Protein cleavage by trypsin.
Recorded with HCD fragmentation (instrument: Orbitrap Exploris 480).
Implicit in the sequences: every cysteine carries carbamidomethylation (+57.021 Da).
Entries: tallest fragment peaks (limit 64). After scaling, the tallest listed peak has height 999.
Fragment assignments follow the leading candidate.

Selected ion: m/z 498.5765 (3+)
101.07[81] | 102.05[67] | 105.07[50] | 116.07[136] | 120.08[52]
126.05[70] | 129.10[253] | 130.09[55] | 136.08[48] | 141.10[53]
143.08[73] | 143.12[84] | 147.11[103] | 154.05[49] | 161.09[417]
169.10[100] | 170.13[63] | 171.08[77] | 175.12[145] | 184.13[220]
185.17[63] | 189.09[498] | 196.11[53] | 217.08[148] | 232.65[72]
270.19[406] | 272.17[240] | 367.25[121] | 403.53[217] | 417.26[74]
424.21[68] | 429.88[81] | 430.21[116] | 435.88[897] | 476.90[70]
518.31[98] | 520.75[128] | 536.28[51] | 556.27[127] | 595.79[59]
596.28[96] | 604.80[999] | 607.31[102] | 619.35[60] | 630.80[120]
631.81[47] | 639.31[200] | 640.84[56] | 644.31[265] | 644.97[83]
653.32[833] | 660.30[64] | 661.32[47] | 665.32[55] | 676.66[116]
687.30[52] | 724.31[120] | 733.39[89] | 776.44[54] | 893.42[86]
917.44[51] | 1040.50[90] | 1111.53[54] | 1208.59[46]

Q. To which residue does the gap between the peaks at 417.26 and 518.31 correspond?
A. Gap 101.05: threonine (T), residue mass 101.05.

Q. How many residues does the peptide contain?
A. The peptide has 13 residues.

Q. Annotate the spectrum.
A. 175.12 [y1] | 417.26 [y3] | 518.31 [y4] | 619.35 [y5] | 733.39 [y6] | 893.42 [y7] | 1040.50 [y8] | 520.75 [y8++] | 1111.53 [y9] | 556.27 [y9++] | 1208.59 [y10] | 604.80 [y10++] | 403.53 [y10+++] | 653.32 [y11++] | 435.88 [y11+++] | 189.09 [b2] | 595.79 [y10-H2O++] | 596.28 [y10-NH3++] | 171.08 [b2-H2O] | 161.09 [a2] | 141.10 [internal-PA-CO] | 169.10 [internal-PA] | 687.30 [internal-PPAFCN] | 120.08 [immonium F]

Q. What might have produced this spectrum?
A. TSPPAFCNTTNKR
Est. probability: 0.99
Other candidates: -